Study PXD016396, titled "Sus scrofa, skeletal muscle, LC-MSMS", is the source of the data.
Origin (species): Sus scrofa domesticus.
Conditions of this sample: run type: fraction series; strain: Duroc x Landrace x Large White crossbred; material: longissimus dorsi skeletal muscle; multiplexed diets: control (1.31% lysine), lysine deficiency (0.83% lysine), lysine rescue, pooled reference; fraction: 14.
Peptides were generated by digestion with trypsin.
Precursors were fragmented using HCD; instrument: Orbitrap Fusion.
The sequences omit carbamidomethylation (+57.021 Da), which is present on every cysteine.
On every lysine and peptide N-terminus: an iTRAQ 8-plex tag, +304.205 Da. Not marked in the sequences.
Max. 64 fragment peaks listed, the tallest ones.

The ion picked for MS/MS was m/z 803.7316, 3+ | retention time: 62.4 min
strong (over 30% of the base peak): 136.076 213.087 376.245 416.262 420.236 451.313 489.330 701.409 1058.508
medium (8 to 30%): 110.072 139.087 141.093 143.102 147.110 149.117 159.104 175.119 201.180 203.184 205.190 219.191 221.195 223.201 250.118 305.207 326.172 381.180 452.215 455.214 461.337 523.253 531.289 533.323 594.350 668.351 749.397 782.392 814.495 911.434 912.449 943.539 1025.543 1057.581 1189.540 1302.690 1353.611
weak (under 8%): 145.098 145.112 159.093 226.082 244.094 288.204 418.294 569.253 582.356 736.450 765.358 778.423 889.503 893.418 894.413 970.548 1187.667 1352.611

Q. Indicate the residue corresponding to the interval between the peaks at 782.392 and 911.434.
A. Here the gap is 129.042, a match for glutamate (E) with its residue mass of 129.043.

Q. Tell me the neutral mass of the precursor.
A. In daltons, 2408.173, from (m/z − 1.00728) × 3.

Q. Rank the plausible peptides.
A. ALPDIENYMFENHDQLR, almost certain

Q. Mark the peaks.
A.
175.119: y1
288.204: y2
416.262: y3
531.289: y4
668.351: y5
782.392: y6
911.434: y7
1058.508: y8
1189.540: y9
1352.611: y10
376.245: b1
489.330: b2
701.409: b4
814.495: b5
943.539: b6
1057.581: b7
765.358: y6-NH3
893.418: y7-H2O
894.413: y7-NH3
461.337: a2
213.087: PD internal
226.082: EN-H2O internal
244.094: EN internal
326.172: LPD internal
455.214: PDIE internal
569.253: PDIEN internal
110.072: immonium H
136.076: immonium Y
1353.611: y10 isotope

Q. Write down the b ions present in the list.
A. b1, b2, b4, b5, b6 and b7.

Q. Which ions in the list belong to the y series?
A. y1, y2, y3, y4, y5, y6, y7, y8, y9 and y10.

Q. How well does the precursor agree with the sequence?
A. The calculated value is m/z 803.7319, and the resulting error is -0.3 ppm.